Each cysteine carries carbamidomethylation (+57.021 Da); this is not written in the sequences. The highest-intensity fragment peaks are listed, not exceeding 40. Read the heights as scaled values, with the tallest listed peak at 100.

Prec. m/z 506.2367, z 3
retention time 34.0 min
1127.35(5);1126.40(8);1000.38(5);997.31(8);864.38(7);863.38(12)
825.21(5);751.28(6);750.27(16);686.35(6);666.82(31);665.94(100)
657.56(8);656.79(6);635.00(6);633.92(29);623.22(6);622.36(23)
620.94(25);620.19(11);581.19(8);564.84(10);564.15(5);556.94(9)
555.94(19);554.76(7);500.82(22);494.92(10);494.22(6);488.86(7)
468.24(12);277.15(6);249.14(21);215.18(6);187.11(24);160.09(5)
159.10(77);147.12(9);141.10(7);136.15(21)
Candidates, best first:
  DASDQHIEDVM(ox)LK [confident]
Modifications: oxidation on M11 | Calculated mass: 1515.6875 Da | Precursor mass error: +0.5 ppm | Share of listed intensity explained: 58% | Cleavages seen: 8 of 12 | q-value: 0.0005 | Organism: Sus scrofa | Precursor neutral mass: 1515.688 Da | Stretches of unproven order: E8-L12
Peak annotations: y1 = 147.12 | a2 = 159.10 | b2 = 187.11 | y12^3+ = 468.24 | y8^2+ = 500.82 | b10^2+ or y9-H2O^2+ = 555.94 | y9^2+ = 564.84 | b11-H2O^2+ = 620.19 | y10^2+ = 622.36 | y11-H2O^2+ = 656.79 | y11^2+ = 665.94 | y6 = 750.27 | y6 isotope = 751.28 | y7 = 863.38 | y7 isotope = 864.38 | y8 = 1000.38

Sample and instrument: Origin (species): Sus scrofa domesticus. Recorded for this sample: material: articular cartilage explant; medium: SILAC DMEM with 10% dialyzed FBS, heavy arginine and lysine. Enzyme: trypsin. The instrument was Orbitrap Fusion Lumos, and the fragmentation method was HCD. Expect fragment mass errors of up to 0.5 m/z.